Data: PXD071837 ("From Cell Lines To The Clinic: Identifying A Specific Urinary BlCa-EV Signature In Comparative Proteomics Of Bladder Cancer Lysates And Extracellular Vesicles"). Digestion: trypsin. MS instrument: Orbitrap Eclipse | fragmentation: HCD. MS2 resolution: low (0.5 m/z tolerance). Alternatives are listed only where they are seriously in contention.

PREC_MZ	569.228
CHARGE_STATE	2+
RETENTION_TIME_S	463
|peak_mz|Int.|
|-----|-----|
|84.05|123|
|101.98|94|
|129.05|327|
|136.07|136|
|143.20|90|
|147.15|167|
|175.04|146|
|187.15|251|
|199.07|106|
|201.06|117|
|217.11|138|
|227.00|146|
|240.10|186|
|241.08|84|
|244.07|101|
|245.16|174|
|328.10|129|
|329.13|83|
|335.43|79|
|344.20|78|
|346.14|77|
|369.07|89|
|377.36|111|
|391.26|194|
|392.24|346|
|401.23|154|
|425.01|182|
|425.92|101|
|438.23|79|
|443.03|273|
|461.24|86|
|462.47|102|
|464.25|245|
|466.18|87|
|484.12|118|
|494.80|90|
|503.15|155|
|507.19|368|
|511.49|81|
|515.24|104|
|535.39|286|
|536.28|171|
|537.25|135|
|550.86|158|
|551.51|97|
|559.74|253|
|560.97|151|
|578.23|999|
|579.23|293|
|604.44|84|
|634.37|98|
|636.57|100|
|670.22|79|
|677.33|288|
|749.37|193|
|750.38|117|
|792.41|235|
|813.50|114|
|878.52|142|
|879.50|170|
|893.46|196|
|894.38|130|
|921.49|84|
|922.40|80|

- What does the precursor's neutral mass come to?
  1136.441 Da, the result of (m/z minus 1.00728) times 2.

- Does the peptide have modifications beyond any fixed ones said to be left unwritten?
  Yes. To report: carbamidomethylation on C9.

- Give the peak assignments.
  y1 175.04, y3 392.24, y4 507.19, y5 578.23, y6 677.33, y7 792.41, y8 893.46, b2 245.16, b3 346.14, b4 461.24, y8-H2O++ 438.23, b3-H2O 328.10, a2 217.11, y5 isotope 579.23, y8 isotope 894.38

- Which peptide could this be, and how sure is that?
    EDTDVADGC[+57.0215]R | 0.99

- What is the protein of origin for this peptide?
  Protein AHNAK2 (AHNAK2, Q8IVF2), residues 217 to 226.

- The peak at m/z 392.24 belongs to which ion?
  Ion y3 is the peak at m/z 392.24: the last 3 residues (GCR), charge 1+.

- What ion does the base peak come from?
  For m/z 578.23, the assignment is y5: the last 5 residues (ADGCR), charge 1+.